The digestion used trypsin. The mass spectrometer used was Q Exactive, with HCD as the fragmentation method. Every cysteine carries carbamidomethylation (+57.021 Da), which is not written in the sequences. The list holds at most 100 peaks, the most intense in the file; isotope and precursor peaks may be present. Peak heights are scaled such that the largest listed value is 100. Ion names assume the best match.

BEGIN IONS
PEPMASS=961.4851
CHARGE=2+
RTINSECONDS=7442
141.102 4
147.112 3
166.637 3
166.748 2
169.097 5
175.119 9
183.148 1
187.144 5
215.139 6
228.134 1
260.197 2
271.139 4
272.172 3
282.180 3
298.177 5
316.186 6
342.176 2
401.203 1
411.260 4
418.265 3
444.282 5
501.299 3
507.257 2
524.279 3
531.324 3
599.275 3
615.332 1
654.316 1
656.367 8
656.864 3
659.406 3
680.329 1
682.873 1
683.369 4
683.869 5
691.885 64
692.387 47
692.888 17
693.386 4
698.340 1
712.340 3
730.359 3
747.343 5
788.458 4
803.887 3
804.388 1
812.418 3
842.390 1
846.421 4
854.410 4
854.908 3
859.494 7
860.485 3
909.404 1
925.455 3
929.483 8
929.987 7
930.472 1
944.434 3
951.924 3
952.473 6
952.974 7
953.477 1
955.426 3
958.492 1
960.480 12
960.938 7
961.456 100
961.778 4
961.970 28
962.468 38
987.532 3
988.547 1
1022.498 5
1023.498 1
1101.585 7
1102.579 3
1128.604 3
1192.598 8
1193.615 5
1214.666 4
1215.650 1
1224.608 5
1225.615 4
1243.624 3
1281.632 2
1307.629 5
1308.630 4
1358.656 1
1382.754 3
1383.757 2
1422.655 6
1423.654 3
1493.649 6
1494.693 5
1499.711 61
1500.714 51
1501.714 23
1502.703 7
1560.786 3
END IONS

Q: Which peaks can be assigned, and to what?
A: 175.119 y1+, 531.324 y4+, 1022.498 y9+, 1192.598 y11+, 1307.629 y12+, 654.316 y12++, 1422.655 y13+, 747.343 y14++, 803.887 y15++, 854.410 y16++, 215.139 b2+, 316.186 b3+, 615.332 b6+, 730.359 b7+, 958.492 y9-CH4SO+, 1128.604 y11-CH4SO+, 1243.624 y12-CH4SO+, 1358.656 y13-CH4SO+, 298.177 b3-H2O+, 411.260 b4-H2O+, 712.340 b7-H2O+, 187.144 a2+, 929.483 prec-CH4SO++, 952.473 prec-H2O++, 228.134 int(GIG), 401.203 int(TIAD), 804.388 y15++ 13C, 854.908 y16++ 13C, 929.987 prec-CH4SO++ 13C, 952.974 prec-H2O++ 13C, 953.477 prec-H2O++ 13C2, 1023.498 y9+ 13C, 1308.630 y12+ 13C, 1423.654 y13+ 13C

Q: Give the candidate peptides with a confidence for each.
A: {"TLTIADN[Deamidated]GIGM[Oxidation]TADEVKR": 0.90}

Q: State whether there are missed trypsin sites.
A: After K17; 1 in total.

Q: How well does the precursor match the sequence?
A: m/z calculated: 961.4804. Resulting error: +4.9 ppm.

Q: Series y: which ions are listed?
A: y1, y4, y9, y11, y12, y13, y14, y15 and y16.

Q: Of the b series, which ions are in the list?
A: b2, b3, b6 and b7.